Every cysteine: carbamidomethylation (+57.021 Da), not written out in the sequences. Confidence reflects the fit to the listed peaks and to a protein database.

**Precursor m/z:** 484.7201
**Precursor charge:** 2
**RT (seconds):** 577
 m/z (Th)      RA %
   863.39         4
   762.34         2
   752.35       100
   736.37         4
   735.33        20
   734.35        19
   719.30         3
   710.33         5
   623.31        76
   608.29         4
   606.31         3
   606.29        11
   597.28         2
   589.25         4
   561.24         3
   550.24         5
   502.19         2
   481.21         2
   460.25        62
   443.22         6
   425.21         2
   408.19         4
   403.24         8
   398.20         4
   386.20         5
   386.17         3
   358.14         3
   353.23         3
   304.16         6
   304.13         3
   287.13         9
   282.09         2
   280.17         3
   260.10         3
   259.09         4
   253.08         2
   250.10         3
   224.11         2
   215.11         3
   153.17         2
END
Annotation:
304.16 y2
460.25 y4
623.31 y5
752.35 y6
287.13 y2-NH3
386.20 y3-NH3
443.22 y4-NH3
606.29 y5-NH3
734.35 y6-H2O
735.33 y6-NH3
863.39 y7-H2O
Proposed peptide: SEEYGVER
Confidence: 99%
Mods: none
Precursor error: +1.0 ppm
Intensity explained: 77%
Bonds covered: 4 of 7
Protein: Transglutaminase-like domain-containing protein (LOC116057795, A0A8C9YM72)
Precursor neutral mass: 967.426 Da
Stretches of unproven order: S1-E2, G5-V6, E7-R8

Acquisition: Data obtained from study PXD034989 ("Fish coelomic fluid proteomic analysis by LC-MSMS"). The proteins underwent trypsin digestion. Acquired on timsTOF Pro.